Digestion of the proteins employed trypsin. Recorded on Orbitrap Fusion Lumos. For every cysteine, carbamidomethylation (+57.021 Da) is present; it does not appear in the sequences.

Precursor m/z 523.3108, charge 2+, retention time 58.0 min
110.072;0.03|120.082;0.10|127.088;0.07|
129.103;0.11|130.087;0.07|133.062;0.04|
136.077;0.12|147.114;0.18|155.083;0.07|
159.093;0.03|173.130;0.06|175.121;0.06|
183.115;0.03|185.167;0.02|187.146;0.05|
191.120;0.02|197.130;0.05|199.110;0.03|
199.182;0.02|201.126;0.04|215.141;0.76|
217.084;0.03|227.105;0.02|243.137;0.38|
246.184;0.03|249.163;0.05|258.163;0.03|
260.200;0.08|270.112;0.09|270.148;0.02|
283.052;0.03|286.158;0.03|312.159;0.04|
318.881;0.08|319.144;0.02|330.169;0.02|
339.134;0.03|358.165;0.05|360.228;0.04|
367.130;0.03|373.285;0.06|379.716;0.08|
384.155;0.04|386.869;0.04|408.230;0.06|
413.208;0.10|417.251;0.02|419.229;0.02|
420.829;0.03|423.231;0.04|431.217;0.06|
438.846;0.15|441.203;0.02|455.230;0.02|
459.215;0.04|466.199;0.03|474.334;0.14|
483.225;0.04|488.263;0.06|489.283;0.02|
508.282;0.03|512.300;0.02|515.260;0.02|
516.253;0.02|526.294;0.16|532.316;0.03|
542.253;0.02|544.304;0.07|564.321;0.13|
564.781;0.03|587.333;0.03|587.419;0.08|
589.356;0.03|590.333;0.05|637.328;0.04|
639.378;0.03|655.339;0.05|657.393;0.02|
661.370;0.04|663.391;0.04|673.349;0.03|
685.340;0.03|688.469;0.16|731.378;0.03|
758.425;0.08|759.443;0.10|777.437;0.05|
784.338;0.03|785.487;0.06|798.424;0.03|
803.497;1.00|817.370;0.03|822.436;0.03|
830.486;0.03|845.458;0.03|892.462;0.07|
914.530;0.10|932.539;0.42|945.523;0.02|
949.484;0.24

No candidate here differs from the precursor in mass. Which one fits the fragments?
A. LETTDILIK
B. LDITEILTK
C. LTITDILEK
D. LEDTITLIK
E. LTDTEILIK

(D)

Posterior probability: 0.99
Peak annotations: 803.50 [y7] | 215.14 [a2] | 932.54 [y8] | 243.14 [b2] | 147.11 [y1] | 688.47 [y6] | 474.33 [y4] | 129.10 [y1-H2O] | 914.53 [y8-H2O] | 260.20 [y2] | 587.42 [y5] | 130.09 [y1-NH3] | 431.22 [a4] | 785.49 [y7-H2O] | 373.29 [y3] | 358.17 [b3] | 655.34 [b6-H2O] | 459.22 [b4] | 217.08 [int. DT] | 673.35 [b6] | 441.20 [b4-H2O] | 330.17 [a3]